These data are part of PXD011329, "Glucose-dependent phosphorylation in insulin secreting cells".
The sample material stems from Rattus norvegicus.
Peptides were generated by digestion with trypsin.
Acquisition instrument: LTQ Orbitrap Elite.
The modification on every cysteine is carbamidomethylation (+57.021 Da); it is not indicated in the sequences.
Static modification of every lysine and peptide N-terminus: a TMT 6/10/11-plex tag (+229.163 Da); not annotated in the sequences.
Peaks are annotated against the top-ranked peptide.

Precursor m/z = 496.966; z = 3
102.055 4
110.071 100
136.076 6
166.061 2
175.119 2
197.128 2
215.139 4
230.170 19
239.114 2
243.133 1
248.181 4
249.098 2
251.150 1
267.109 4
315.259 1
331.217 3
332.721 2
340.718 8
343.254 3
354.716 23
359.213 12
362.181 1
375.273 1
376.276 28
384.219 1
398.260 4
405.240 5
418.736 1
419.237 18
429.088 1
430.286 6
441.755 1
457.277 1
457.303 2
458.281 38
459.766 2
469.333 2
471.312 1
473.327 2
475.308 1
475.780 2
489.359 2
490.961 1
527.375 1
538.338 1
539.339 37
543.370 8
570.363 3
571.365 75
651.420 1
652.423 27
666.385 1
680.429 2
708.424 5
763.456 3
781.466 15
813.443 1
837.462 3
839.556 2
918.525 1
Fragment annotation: 102.055 (imm E); 110.071 (imm H); 136.076 (imm Y); 215.139 (int(EL-CO)); 230.170 (tag ion); 239.114 (int(HE-CO)); 243.133 (int(EL)); 249.098 (int(HE-H2O)); 251.150 (int(LH)); 267.109 (int(HE)); 331.217 (a1); 354.716 (b4^2); 359.213 (b1); 376.276 (y1); 419.237 (b5^2); 430.286 (a2); 458.281 (b2); 459.766 (y5^2); 475.780 (b6^2); 490.961 (p-H2O^3); 539.339 (y2); 543.370 (a3); 571.365 (b3); 652.423 (y3); 680.429 (a4); 708.424 (b4); 763.456 (y4-H2O); 781.466 (y4); 837.462 (b5); 918.525 (y5)
Candidates, best first:
#1 EVLHELYK (99%)
Formula: C64[13C]8H115N13[15N]2O18; Theoretical neutral mass: 1487.8754 Da; Matched intensity: 88%; Bonds covered: 7 of 7; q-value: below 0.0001; Measured neutral mass: 1487.876 Da; Residues the ladder does not order: none